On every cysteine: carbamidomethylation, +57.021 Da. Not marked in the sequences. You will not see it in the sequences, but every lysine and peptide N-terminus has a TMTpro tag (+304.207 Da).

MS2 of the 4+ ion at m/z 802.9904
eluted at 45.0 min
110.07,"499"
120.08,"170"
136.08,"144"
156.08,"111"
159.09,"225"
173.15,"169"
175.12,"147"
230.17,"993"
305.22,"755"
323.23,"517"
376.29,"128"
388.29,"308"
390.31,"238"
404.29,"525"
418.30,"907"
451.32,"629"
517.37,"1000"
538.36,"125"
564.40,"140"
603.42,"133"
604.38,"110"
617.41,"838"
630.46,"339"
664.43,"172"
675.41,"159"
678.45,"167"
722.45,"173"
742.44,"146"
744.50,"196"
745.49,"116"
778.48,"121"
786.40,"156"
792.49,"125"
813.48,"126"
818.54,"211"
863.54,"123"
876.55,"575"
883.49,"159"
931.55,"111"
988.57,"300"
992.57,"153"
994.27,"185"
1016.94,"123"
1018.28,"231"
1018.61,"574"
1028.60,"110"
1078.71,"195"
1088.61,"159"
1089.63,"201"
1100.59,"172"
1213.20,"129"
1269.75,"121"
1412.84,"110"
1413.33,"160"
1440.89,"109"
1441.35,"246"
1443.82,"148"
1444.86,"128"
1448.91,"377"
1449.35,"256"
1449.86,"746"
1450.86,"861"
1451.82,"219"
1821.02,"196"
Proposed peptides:
1. LVINGKPITIFQERDPTNIK (0.99)
Modifications: only the fixed ones
Molecular formula: C128[13C]21H249N31[15N]6O39
Monoisotopic mass: 3207.9165 Da
Intensity explained: 36%
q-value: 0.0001
Order not fixed by the main ion series: G5-K6, P7-I8, T9-D15, P16-T17
Peak annotations:
imm(F) 120.08
cleaved tag 305.22
a(1) 390.31
b(1) 418.30
y(1) 451.32
b(2) 517.37
y(2) 564.40
b(6)++ 617.41
b(3) 630.46
y(3) 678.45
b(4) 744.50
b(15)+++ 778.48
y(5) 876.55
y(12)++ 883.49
y(14)++ 988.57

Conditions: Sample from Mus musculus. Recorded for this sample: material: medial prefrontal cortex. Protein digestion was performed with trypsin. Acquired on Orbitrap Fusion Lumos.